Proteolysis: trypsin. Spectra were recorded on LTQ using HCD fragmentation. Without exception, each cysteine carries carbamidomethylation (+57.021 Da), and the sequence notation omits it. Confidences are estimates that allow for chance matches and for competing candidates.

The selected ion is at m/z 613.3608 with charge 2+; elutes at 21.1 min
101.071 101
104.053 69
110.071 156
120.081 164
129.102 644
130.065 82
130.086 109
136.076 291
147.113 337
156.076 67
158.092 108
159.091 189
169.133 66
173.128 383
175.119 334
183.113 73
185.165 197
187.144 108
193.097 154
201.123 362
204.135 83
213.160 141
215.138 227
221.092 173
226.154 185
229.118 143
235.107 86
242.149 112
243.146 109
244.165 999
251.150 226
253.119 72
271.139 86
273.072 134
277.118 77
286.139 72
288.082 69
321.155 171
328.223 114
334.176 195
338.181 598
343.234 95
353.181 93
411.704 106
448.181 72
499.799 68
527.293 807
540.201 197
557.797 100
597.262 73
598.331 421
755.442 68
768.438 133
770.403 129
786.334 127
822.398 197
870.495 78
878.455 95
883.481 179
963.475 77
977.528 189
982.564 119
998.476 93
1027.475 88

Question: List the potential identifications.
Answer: AGVKDEGLIVPK
Confidence: high, 99%

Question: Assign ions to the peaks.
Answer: 101.071 a2, 129.102 y1-H2O, 130.086 y1-NH3, 147.113 y1, 226.154 y2-H2O, 244.165 y2, 343.234 y3, 499.799 y9++, 770.403 b8, 870.495 y8, 883.481 b9, 982.564 b10

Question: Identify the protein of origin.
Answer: (thale cress) hypothetical protein (AT9943_LOCUS3315, A0A7G2E0K4), residues 243 to 254; the same sequence is also encoded elsewhere (other genes: 5).

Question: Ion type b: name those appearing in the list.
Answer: b8, b9 and b10.

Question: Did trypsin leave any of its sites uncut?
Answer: 1 skipped, after K4.